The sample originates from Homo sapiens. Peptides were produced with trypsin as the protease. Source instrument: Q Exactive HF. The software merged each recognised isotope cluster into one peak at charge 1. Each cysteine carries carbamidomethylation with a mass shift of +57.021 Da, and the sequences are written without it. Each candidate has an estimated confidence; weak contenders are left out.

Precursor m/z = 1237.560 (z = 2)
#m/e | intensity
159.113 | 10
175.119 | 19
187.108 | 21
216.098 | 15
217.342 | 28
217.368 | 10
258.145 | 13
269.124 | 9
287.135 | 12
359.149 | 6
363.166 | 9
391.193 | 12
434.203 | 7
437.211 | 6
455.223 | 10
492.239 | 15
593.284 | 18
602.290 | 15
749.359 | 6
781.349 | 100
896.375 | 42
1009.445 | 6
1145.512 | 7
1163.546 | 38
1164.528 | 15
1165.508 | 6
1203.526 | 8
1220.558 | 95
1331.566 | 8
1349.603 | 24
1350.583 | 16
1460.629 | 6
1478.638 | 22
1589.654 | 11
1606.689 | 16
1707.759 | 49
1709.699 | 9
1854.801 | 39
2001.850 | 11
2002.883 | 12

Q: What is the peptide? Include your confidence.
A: SVASQFFTQEEGPGIDGMTTSER [near certain, 99%]

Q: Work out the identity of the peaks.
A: 175.12 -> y1, 391.19 -> y3, 492.24 -> y4, 593.28 -> y5, 781.35 -> y7, 896.38 -> y8, 1009.45 -> y9, 1163.55 -> y11, 1220.56 -> y12, 1349.60 -> y13, 1478.64 -> y14, 1606.69 -> y15, 1707.76 -> y16, 1854.80 -> y17, 2001.85 -> y18, 187.11 -> b2, 258.15 -> b3, 287.14 -> y2-NH3, 1145.51 -> y11-H2O, 1203.53 -> y12-NH3, 1331.57 -> y13-H2O, 1460.63 -> y14-H2O, 1589.65 -> y15-NH3, 455.22 -> b5-H2O, 602.29 -> b6-H2O, 749.36 -> b7-H2O, 159.11 -> a2, 216.10 -> internal SQ, 363.17 -> internal SQF, 434.20 -> internal ASQF

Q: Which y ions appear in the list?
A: y1, y3, y4, y5, y7, y8, y9, y11, y12, y13, y14, y15, y16, y17 and y18.

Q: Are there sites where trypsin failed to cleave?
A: None.

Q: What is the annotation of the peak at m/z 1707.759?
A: You are looking at y16 at m/z 1707.759, which corresponds to the last 16 residues (TQEEGPGIDGMTTSER), charge 1+.